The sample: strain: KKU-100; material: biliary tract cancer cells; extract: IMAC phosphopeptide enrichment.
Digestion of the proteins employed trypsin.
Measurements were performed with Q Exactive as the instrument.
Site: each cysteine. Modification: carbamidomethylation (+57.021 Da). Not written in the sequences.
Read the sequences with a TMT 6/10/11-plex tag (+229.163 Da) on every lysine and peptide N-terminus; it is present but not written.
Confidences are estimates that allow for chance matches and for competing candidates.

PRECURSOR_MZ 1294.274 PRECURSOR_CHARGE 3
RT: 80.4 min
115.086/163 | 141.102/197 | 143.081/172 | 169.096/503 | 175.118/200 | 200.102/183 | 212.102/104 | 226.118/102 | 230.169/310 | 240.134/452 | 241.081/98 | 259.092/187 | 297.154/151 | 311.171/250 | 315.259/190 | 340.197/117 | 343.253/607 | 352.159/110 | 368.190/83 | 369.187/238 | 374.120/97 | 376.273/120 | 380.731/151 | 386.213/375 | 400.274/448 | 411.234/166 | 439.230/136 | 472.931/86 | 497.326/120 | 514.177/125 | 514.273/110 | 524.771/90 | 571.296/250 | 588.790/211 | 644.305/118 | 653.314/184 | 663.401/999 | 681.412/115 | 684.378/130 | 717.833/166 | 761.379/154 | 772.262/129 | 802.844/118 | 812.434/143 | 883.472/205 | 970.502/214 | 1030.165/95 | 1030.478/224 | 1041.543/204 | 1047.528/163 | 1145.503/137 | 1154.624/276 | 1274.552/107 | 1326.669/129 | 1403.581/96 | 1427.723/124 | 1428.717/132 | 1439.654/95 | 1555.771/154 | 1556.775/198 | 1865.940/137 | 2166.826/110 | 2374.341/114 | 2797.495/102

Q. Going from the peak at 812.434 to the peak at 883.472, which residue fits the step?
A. Delta = 71.038; match: alanine (A) (residue mass 71.037).

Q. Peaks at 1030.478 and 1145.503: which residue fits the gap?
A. A residue mass of 115.027, that of aspartate (D), matches the observed gap of 115.025.

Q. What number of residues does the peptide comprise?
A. 40 residues.

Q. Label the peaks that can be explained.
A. {"int AA-CO": 115.086, "int AP-CO": 141.102, "int AA": 143.081, "int AP": 169.096, "y_1": 175.118, "int AQ": 200.102, "int PN": 212.102, "int GAP": 226.118, "cleaved tag": 230.169, "int APA": 240.134, "int EE-H2O": 241.081, "int EE": 259.092, "int AGAP": 297.154, "int APAA": 311.171, "a_1": 315.259, "b_1": 343.253, "int PAAAG": 368.190, "y_3-NH3": 369.187, "int DEE": 374.120, "y_3": 386.213, "b_2": 400.274, "int PAAAGA": 439.230, "b_3": 497.326, "int PGDDE": 514.177, "y_5": 514.273, "y_6": 571.296, "b_5-H3PO4": 663.401, "y_7": 684.378, "b_5": 761.379, "y_8": 812.434, "y_9": 883.472, "y_10": 970.502, "b_8": 1030.478, "y_11": 1041.543, "b_9-H3PO4": 1047.528, "b_9": 1145.503, "y_12": 1154.624, "b_10": 1274.552, "y_14": 1326.669, "b_11": 1403.581, "y_15": 1427.723, "y_15 iso1": 1428.717, "y_17": 1555.771, "y_17 iso1": 1556.775, "y_21": 1865.940}

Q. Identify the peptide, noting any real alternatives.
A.
- IGPPS(+79.97)PGDDEEEAAAAAGAPAAAGATGDLASAQLGGAPNR | 0.99

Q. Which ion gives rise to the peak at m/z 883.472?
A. Ion y_9 is the peak at m/z 883.472: the last 9 residues (AQLGGAPNR), charge 1+.